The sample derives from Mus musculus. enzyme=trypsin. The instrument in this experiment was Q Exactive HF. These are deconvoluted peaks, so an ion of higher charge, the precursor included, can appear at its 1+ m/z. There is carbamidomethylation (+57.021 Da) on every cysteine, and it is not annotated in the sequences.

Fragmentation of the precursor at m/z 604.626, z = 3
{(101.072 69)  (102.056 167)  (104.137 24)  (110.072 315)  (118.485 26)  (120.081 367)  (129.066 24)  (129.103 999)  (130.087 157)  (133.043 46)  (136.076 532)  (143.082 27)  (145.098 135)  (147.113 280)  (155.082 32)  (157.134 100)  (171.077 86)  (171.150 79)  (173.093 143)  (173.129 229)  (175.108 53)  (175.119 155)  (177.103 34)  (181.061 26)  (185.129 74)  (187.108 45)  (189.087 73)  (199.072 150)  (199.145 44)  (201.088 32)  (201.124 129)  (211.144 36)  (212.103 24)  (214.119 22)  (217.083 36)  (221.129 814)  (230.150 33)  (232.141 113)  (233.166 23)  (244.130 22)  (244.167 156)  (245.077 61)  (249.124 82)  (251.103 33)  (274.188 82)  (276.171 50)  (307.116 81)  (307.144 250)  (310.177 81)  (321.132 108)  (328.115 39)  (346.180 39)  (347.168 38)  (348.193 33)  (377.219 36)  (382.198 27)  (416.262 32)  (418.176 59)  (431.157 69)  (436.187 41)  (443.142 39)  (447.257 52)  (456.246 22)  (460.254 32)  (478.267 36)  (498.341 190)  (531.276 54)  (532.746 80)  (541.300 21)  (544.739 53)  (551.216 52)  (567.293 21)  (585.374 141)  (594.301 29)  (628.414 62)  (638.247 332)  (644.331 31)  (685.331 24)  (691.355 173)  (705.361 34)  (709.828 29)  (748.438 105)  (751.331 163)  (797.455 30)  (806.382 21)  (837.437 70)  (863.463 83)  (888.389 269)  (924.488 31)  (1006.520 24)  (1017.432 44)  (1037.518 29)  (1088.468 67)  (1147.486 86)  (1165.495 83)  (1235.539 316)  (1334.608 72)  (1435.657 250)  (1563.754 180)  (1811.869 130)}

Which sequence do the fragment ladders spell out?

A precursor at m/z 604.626 with charge 3+ means a neutral mass of 1810.856 Da.

y fragments, read from the C-terminus, starting with one water and one proton (19.018):
y1 147.113: +128.095 = K
y2 307.144: +160.031 = C(+57.02)
y3 436.187: +129.043 = E
y4 551.216: +115.029 = D
y5 638.247: +87.031 = S
y6 751.331: +113.084 = L/I
y7 888.389: +137.058 = H
y8 1017.432: +129.043 = E
y9 1088.468: +71.036 = A
y10 1235.539: +147.071 = F
y11 1334.608: +99.069 = V
y12 1435.657: +101.049 = T
y13 1563.754: +128.097 = K
From the last y ion up to MH+: 248.11 = a gap (could be F + T, in either order)

Reading the b ions from the N-terminus, with a proton (1.007) as the start:
b2 249.124: +248.117 = a gap (could be F + T, in either order)
b3 377.219: +128.095 = K
b4 478.267: +101.048 = T
b? 924.488: +446.221 = a stretch that the mass alone does not identify

So far the sequence reads <gap 248.117>KTVFAEHLSDECK, with masses in place of the unread parts. L stands for leucine or isoleucine, which have the same mass.

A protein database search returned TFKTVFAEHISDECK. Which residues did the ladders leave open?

248.117 Da is TF, whose residues add up to 248.116.
Calculated mass 1810.856 Da; observed 1810.856 Da.

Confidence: confident, 99%
What each peak is:
m/z 147.113: y1
m/z 307.144: y2
m/z 436.187: y3
m/z 551.216: y4
m/z 638.247: y5
m/z 751.331: y6
m/z 888.389: y7
m/z 1017.432: y8
m/z 1088.468: y9
m/z 544.739: y9²⁺
m/z 1235.539: y10
m/z 1334.608: y11
m/z 1435.657: y12
m/z 1563.754: y13
m/z 249.124: b2
m/z 377.219: b3
m/z 478.267: b4
m/z 924.488: b8
m/z 531.276: b9²⁺
m/z 129.103: y1-H2O
m/z 130.087: y1-NH3
m/z 418.176: y3-H2O
m/z 460.254: b4-H2O
m/z 221.129: a2
m/z 1811.869: precursor
m/z 173.093: internal AE-CO
m/z 173.129: internal TV-CO
m/z 201.088: internal AE
m/z 201.124: internal TV
m/z 217.083: internal DE-CO
m/z 230.150: internal KT
m/z 245.077: internal DE
m/z 276.171: internal FK
m/z 348.193: internal TVF
m/z 102.056: imm(E)
m/z 110.072: imm(H)
m/z 120.081: imm(F)
m/z 133.043: imm(C(cam))